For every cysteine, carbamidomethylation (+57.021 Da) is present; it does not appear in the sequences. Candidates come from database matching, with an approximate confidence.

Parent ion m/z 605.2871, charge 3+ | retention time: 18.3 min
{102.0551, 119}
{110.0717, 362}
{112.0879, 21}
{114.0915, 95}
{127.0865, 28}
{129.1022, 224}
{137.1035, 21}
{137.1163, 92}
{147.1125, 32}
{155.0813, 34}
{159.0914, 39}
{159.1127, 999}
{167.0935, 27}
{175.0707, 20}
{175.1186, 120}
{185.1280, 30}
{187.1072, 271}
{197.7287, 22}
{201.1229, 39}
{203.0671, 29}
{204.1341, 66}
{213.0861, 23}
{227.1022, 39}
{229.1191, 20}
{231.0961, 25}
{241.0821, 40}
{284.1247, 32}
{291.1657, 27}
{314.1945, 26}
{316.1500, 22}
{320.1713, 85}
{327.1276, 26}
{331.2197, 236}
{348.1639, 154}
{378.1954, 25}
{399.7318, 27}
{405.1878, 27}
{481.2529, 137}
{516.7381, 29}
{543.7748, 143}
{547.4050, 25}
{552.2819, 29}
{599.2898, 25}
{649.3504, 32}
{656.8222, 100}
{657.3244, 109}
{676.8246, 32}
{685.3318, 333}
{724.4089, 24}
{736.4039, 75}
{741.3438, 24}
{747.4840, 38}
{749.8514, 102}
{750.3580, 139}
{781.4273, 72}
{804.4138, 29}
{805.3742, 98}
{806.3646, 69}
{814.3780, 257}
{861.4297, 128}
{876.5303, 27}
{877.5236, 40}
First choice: SVEEGPECQGPVVDRR (firm, 99%)
Modified residues: only the fixed ones; Precursor error: -1.6 ppm; Bond coverage: 8 of 15; Protein: DNA-directed RNA polymerase I subunit RPA12 (POLR1H, Q9P1U0); Precursor neutral mass: 1812.839 Da; Residues the ladder does not order: S1-V2, P6-E7, C8-Q9, G10-D14
What each peak is: 102.06 [immonium E]; 112.09 [immonium R-NH3]; 127.09 [internal-GP-CO]; 155.08 [internal-GP]; 159.11 [a2]; 175.12 [y1]; 187.11 [b2]; 201.12 [internal-VE-CO]; 227.10 [internal-PE]; 229.12 [internal-VE]; 284.12 [internal-EGP]; 314.19 [y2-NH3]; 316.15 [b3]; 331.22 [y2]; 399.73 [y7++]; 543.77 [y9++]; 599.29 [precursor-H2O+++]; 656.82 [y11++]; 657.32 [y11++ M+1]; 676.82 [y12-NH3++]; 685.33 [y12++]; 724.41 [y6-NH3]; 741.34 [y13-NH3++]; 749.85 [y13++]; 750.36 [y13++ M+1]; 781.43 [y7-NH3]; 805.37 [y14-H2O++]; 814.38 [y14++]

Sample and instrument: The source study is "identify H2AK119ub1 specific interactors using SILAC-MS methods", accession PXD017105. Sample from Homo sapiens. Recorded for this sample: strain: HEK293T; material: nuclear extract pull-down; extract: mononucleosome pull-down, in-gel digest; bait: H2AK119ub1 mononucleosome and unmodified H2A mononucleosome mixed. Proteins were subjected to digestion with trypsin. Data were collected with HCD fragmentation on Q Exactive.